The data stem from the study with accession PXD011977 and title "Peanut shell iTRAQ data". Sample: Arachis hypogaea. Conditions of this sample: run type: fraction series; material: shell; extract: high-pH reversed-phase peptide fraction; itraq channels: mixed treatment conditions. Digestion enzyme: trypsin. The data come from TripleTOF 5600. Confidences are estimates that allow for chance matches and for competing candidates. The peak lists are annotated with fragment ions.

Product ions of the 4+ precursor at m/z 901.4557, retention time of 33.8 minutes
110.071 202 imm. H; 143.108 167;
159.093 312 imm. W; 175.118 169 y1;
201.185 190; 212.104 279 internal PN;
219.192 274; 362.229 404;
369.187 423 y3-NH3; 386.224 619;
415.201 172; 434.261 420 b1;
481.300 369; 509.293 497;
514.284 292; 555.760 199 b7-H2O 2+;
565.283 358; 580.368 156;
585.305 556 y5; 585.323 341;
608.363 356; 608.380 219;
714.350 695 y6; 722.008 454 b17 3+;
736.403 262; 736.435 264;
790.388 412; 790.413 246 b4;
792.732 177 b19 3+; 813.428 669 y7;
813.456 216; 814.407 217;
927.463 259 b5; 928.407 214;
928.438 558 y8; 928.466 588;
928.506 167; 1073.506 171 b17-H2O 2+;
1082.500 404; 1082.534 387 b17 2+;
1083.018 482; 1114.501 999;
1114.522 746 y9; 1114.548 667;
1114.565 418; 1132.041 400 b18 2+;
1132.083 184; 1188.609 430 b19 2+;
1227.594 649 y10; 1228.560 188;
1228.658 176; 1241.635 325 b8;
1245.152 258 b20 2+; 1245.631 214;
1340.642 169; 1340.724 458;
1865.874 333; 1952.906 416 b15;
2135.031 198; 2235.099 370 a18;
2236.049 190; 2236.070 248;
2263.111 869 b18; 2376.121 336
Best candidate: [iTRAQ8plex]-EMPQHSNIVATHTDSPNVLIWDVEAQPNR (almost certain)
Elemental formula: C149[13C]7H244N45[15N]O50S
Mass error: +1.3 ppm
Intensity explained: 46%
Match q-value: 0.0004
Precursor neutral mass: 3601.794 Da